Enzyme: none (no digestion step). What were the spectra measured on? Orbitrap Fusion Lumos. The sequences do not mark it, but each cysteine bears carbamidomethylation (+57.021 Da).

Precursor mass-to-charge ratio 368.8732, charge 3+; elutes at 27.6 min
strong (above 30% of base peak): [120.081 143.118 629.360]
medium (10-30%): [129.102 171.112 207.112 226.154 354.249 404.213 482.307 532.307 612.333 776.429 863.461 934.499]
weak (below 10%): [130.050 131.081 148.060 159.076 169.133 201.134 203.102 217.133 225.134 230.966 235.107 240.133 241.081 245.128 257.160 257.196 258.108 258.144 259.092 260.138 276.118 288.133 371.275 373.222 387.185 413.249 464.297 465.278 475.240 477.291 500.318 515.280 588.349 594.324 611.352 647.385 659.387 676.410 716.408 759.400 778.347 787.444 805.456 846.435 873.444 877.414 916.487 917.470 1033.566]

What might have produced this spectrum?
AVASFPKKQE
Confidence in the match: very strong, 99%

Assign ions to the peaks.
120.081 (Imm-F), 130.050 (y1-H2O), 131.081 (internal-AS-CO), 143.118 (a2), 148.060 (y1), 159.076 (internal-AS), 171.112 (b2), 207.112 (internal-SF-CO), 217.133 (internal-FP-CO), 226.154 (internal-PK), 235.107 (internal-SF), 245.128 (internal-FP), 257.160 (internal-KQ), 257.196 (internal-KK), 258.108 (y2-H2O), 258.144 (y4-NH3++), 259.092 (y2-NH3), 276.118 (y2), 354.249 (internal-PKK), 373.222 (internal-FPK), 387.185 (y3-NH3), 404.213 (y3), 482.307 (internal-PKKQ), 515.280 (y4-NH3), 532.307 (y4), 611.352 (y5-H2O), 612.333 (y5-NH3), 629.360 (y5), 759.400 (y6-NH3), 776.429 (y6), 846.435 (y7-NH3), 863.461 (y7), 916.487 (y8-H2O), 917.470 (y8-NH3), 934.499 (y8), 1033.566 (y9)

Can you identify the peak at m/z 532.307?
The peak at m/z 532.307 belongs to y4, i.e. the last 4 residues (KKQE), charge 1+.

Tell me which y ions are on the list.
y1, y2, y3, y4, y5, y6, y7, y8 and y9.